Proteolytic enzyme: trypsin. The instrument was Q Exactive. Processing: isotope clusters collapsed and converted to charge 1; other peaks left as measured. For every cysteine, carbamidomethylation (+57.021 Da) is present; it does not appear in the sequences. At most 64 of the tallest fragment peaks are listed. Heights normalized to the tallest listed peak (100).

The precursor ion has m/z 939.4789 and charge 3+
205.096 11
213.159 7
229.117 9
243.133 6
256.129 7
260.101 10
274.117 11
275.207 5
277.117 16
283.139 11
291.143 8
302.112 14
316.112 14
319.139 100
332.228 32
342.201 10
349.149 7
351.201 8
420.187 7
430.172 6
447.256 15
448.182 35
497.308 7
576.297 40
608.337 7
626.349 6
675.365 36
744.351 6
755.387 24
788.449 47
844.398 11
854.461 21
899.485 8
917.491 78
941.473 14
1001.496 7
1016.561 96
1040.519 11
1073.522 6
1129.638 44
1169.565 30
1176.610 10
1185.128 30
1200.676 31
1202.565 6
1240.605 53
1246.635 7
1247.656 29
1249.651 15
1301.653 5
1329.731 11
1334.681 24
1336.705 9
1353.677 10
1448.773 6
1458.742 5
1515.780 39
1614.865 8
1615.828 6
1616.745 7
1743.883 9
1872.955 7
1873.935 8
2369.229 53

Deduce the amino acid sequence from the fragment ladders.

The precursor at m/z 939.4789 with charge 3+ has a neutral mass of 2815.415 Da.

y ladder, read from the C-terminal end, beginning with water plus a proton (19.018):
y2 275.207: +256.189 = a gap consistent with K + K
y3 332.228: +57.021 = G
y4 447.256: +115.028 = a gap consistent with D
y5 576.297: +129.041 = E
y6 675.365: +99.068 = V
y7 788.449: +113.084 = L/I
y8 917.491: +129.042 = E
y9 1016.561: +99.070 = V
y10 1129.638: +113.077 = L/I
y11 1200.676: +71.038 = A
y12 1329.731: +129.055 = E
y14 1515.780: +186.049 = tentatively A + D, or E + G, order unknown
y15 1614.865: +99.085 = V
y17 1872.955: +258.090 = a gap consistent with E + E
What remains between the final y ion and the whole peptide (MH+)? 943.47 = an unread stretch

b ladder, read from the N-terminal end, beginning with a proton (1.007):
b ion 319.139: +318.132 = an unread stretch
b ion 448.182: +129.043 = E
b ion 1073.522: +625.340 = an unread stretch
b ion 1202.565: +129.043 = E
b ion 1301.653: +99.088 = V
b ion 1616.745: +315.092 = an unread stretch

Between the cleavages of b 448.182 and y 1872.955, by the precursor mass: 496.29 = an unread stretch
Between the cleavages of b 1073.522 and y 1872.955, by the precursor mass: 129.05 = E

Result: {318.132}E{496.29}EEV{186.049}EALVELVE{115.028}G{256.189}, incomplete where a mass is shown. Leu and Ile weigh the same, so both are written L.

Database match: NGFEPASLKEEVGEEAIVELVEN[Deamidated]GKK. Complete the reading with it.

318.132: NGF, 318.133 by calculation
496.29: PASLK, 496.301 by calculation
186.049: GE, 186.064 by calculation
115.028: N[Deamidated], 115.027 by calculation
256.189: KK, 256.190 by calculation
Total: 2815.413 Da calculated, 2815.415 Da from the precursor.

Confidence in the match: 99%
Peaks accounted for:
GF internal	205.10
IV internal	213.16
EV internal	229.12
EL internal	243.13
PAS internal	256.13
y2+	275.21
FE internal	277.12
a3+	291.14
b3-NH3+	302.11
GEE internal	316.11
b3+	319.14
y3+	332.23
IVE internal	342.20
a4+	420.19
b4-H2O+	430.17
y4+	447.26
b4+	448.18
PASLK internal	497.31
y5+	576.30
PASLKE internal	626.35
y6+	675.37
b14++	744.35
y7+	788.45
b16++	844.40
y8-H2O+	899.49
y8+	917.49
b18-H2O++	941.47
y9+	1016.56
b10+	1073.52
y10+	1129.64
y22-NH3++	1176.61
y22++	1185.13
y11+	1200.68
b11+	1202.57
y23++	1249.65
b12+	1301.65
y12+	1329.73
y13+	1458.74
y14+	1515.78
y15+	1614.87
b15+	1616.75
y16+	1743.88
y17+	1872.96
y22+	2369.23